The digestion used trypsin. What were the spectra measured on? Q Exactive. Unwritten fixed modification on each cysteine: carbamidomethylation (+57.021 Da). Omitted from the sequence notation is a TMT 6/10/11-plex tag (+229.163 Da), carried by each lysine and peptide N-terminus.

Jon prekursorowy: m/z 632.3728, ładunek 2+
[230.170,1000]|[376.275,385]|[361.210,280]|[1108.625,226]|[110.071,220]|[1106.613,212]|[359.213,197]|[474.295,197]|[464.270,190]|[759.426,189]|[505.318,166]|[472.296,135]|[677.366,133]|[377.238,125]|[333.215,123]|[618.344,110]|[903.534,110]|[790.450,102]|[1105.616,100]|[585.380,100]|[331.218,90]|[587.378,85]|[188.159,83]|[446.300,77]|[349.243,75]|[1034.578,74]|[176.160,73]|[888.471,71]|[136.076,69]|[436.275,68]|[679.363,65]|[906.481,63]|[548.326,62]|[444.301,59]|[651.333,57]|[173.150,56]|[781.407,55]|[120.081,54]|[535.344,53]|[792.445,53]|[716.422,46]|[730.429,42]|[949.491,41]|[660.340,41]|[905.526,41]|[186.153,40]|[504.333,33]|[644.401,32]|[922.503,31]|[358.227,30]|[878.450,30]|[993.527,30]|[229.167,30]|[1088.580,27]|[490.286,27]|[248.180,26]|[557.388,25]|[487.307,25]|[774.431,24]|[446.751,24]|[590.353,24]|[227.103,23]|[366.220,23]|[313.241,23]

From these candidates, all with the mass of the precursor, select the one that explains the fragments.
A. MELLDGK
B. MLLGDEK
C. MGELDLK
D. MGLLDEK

Option B. The number of matched b and y ions is 6 for A, 11 for B, 4 for C and 7 for D.

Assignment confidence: very strong, 99%
Ion assignments: 230.170 = whole tag, 333.215 = a1, 361.210 = b1, 376.275 = y1, 446.300 = a2, 474.295 = b2, 487.307 = y2-H2O, 505.318 = y2, 587.378 = b3, 644.401 = b4, 660.340 = y4-NH3, 677.366 = y4, 759.426 = b5, 790.450 = y5, 888.471 = b6, 903.534 = y6